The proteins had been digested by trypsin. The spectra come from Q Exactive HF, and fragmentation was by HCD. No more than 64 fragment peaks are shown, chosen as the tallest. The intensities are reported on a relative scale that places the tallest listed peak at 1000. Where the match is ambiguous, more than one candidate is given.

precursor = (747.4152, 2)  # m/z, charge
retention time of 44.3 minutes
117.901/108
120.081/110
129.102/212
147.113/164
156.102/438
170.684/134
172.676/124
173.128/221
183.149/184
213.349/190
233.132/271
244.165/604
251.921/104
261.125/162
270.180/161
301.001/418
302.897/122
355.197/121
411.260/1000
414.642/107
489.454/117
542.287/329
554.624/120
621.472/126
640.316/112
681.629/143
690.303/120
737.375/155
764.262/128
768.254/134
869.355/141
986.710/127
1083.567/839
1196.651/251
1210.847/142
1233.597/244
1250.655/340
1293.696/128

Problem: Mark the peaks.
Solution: 147.113 (y1) | 244.165 (y2) | 1083.567 (y10) | 542.287 (y10++) | 1196.651 (y11) | 1293.696 (y12) | 411.260 (b3) | 737.375 (b6) | 1250.655 (b11) | 129.102 (y1-H2O) | 355.197 (y3-H2O) | 173.128 (a1) | 270.180 (a2)

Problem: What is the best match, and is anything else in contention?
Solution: K[Lactyl]PLPDNVSVVEPK
ID confidence: 0.90

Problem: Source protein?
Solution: 40S ribosomal protein S3 (LOC113203226, A0A6J1RXT0, Frankliniella occidentalis), residues 202 to 214; it is shared, with other genes numbering 1.

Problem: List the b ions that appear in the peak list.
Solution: b3, b6 and b11.

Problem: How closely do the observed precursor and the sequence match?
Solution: m/z calculated: 747.4141. Resulting error: +1.4 ppm.

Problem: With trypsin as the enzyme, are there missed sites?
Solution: No, none.